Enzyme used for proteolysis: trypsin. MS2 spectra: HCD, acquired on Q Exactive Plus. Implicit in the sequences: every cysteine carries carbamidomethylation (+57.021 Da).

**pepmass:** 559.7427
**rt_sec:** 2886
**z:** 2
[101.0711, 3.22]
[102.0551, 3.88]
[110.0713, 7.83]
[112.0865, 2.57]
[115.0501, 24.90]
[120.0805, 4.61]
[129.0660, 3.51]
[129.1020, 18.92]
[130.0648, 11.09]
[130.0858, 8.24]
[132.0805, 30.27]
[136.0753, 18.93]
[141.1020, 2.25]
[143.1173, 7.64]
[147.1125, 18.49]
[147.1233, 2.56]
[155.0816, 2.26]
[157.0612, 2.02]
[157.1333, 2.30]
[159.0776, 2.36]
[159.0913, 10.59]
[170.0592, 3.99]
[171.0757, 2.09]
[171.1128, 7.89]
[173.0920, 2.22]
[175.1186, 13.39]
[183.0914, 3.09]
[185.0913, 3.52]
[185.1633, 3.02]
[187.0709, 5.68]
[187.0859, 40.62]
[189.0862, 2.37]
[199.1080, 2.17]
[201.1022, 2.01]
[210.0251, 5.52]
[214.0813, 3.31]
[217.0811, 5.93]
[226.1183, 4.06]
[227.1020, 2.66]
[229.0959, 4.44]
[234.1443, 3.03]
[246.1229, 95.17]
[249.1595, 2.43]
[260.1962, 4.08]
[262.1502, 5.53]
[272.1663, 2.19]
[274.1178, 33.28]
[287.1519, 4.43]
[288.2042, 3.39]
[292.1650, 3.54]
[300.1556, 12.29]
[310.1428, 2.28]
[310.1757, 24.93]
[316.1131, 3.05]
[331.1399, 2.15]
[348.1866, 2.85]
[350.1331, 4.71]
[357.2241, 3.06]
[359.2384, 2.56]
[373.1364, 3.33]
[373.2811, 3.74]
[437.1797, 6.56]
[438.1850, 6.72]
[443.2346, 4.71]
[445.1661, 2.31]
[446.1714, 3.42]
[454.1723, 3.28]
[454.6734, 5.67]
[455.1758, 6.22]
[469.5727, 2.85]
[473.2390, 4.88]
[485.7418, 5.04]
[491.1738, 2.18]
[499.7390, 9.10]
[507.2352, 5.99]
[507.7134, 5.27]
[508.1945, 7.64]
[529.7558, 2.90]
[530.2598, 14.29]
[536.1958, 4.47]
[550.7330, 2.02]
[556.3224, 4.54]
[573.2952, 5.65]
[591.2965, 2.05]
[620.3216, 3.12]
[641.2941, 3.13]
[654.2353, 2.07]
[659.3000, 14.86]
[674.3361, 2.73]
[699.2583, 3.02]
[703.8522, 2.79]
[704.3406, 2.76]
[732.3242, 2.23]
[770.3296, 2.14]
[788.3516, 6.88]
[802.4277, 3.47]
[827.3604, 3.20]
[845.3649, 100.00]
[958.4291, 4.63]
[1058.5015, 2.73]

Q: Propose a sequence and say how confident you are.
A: SWGEEGYYK [very strong]

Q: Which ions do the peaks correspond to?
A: immonium E (102.0551), y1-H2O (129.1020), y1-NH3 (130.0858), immonium Y (136.0753), y1 (147.1125), int(GE-CO) (159.0776), immonium W (159.0913), int(GE) (187.0709), a2 (246.1229), b2 (274.1178), y2-H2O (292.1650), y2 (310.1757), int(GEE) (316.1131), b3 (331.1399), int(EGY) (350.1331), int(GEEG) (373.1364), y3 (473.2390), y8-NH3 2+ (507.7134), y4 (530.2598), precursor-H2O 2+ (550.7330), y5-H2O (641.2941), y5 (659.3000), y6-H2O (770.3296), y6 (788.3516), y7-H2O (827.3604), y7 (845.3649)